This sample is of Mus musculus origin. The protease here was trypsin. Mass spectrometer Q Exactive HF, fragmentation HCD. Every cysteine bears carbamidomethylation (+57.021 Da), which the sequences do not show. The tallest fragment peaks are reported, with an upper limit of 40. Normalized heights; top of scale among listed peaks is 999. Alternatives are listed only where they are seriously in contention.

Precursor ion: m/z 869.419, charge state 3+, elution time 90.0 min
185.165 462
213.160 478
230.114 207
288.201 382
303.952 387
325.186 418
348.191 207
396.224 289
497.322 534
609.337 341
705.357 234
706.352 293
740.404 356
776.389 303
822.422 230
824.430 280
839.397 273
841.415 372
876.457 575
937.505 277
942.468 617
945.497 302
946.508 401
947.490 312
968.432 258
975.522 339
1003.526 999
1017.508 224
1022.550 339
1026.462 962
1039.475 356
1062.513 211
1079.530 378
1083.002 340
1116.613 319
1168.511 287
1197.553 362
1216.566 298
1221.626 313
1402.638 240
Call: VLTQIGTSIQDFLEAEDDLSSFR + a sodium ion in place of a proton (+21.982 Da) (site open) - 40%
Measured neutral mass: 2605.235 Da
Fragment matches:
| m/z | ion |
|---|---|
| 609.34 | y5 |
| 839.40 | y7 |
| 968.43 | y8 |
| 1039.48 | y9 |
| 1168.51 | y10 |
| 1026.46 | y18^2 |
| 1083.00 | y19^2 |
| 1197.55 | y21^2 |
| 213.16 | b2 |
| 706.35 | y6-H2O |
| 185.17 | a2 |